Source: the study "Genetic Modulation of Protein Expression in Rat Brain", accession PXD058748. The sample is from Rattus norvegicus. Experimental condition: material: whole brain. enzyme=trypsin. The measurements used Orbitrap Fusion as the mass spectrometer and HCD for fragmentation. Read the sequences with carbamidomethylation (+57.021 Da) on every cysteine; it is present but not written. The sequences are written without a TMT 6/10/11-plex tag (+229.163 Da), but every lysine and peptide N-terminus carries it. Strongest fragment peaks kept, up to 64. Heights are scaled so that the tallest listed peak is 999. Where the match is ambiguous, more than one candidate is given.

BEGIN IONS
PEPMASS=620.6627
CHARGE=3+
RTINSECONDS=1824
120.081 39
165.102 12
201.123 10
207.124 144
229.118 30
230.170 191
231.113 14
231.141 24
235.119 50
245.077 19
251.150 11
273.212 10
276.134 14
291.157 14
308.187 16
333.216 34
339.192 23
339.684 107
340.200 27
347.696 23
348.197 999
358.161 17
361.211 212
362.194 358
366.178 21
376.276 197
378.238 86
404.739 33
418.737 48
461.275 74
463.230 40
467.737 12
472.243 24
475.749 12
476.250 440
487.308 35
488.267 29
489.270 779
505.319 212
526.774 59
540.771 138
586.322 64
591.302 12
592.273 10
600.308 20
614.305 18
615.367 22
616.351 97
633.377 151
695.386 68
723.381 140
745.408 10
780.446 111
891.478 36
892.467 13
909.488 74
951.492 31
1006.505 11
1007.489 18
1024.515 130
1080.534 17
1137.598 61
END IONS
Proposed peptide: MQPHLDEFQEK (confident, 99%)
Modifications: only the fixed ones | Chemical formula: C77[13C]8H132N18[15N]2O24S | Calculated mass: 1858.9653 Da | Precursor mass error: +0.5 ppm | Share of listed intensity explained: 74% | Bonds covered: 10 of 10 | Source protein: Apolipoprotein A-I (Apoa1, P04639) | Location: 120-130 | Measured neutral mass: 1858.966 Da | Order not fixed by the main ion series: none
What each peak is: 376.276 -> y1 +K; 505.319 -> y2 +E; 633.377 -> y3 +Q; 780.446 -> y4 +F; 909.488 -> y5 +E; 1024.515 -> y6 +D; 1137.598 -> y7 +L; 361.211 -> b1 +M; 489.270 -> b2 +Q; 586.322 -> b3 +P; 723.381 -> b4 +H; 362.194 -> b4²⁺; 418.737 -> b5²⁺ +L; 951.492 -> b6 +D; 476.250 -> b6²⁺; 1080.534 -> b7 +E; 540.771 -> b7²⁺; 614.305 -> b8²⁺ +F; 487.308 -> y2-H2O; 615.367 -> y3-H2O; 616.351 -> y3-NH3; 308.187 -> y3-H2O²⁺; 891.478 -> y5-H2O; 892.467 -> y5-NH3; 1006.505 -> y6-H2O; 1007.489 -> y6-NH3; 472.243 -> b2-NH3; 467.737 -> b6-NH3²⁺; 333.216 -> a1; 461.275 -> a2; 695.386 -> a4; 201.123 -> int(LD-CO); 207.124 -> int(PH-CO); 229.118 -> int(LD); 235.119 -> int(PH); 245.077 -> int(DE); 251.150 -> int(HL); 276.134 -> int(FQ); 358.161 -> int(LDE); 366.178 -> int(HLD); 463.230 -> int(PHLD); 592.273 -> int(PHLDE); 120.081 -> immonium F; 230.170 -> cleaved tag